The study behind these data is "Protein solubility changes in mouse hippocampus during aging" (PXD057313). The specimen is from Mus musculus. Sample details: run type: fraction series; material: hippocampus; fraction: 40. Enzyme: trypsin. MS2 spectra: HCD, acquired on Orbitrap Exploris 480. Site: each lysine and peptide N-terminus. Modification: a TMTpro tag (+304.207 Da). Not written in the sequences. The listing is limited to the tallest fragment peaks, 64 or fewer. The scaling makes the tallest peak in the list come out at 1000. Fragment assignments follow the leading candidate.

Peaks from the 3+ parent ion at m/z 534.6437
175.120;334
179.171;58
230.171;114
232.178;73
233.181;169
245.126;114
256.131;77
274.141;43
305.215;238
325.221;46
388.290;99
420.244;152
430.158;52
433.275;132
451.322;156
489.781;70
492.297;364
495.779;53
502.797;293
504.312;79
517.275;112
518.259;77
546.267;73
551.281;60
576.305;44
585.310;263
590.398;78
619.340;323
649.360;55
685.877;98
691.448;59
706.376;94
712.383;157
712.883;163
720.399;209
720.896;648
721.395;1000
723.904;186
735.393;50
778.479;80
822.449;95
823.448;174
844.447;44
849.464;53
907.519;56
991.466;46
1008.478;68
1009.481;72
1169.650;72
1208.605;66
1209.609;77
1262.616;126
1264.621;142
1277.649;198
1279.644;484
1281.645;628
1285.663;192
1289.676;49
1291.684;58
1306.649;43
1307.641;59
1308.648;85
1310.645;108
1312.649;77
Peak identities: 305.215 tag ion; 433.275 b1; 451.322 y1; 492.297 y6(2+); 504.312 b2; 576.305 b8(2+); 590.398 y2-NH3; 619.340 b3; 691.448 y3-NH3; 706.376 b4; 778.479 y4-NH3; 1169.650 y8
Assignment: QADSTSTRK (prob. 95%)
Molecular formula: C54[13C]14H118N16[15N]4O23 | Calculated mass: 1600.9030 Da | Precursor mass error: +3.9 ppm | Cleavages seen: 5 of 8 | Protein: G protein-regulated inducer of neurite outgrowth 1 (Gprin1, Q3UNH4) | Location: 113-121 | Protein's organism: Mus musculus | Observed mass: 1600.909 Da | Stretches of unproven order: T5-R8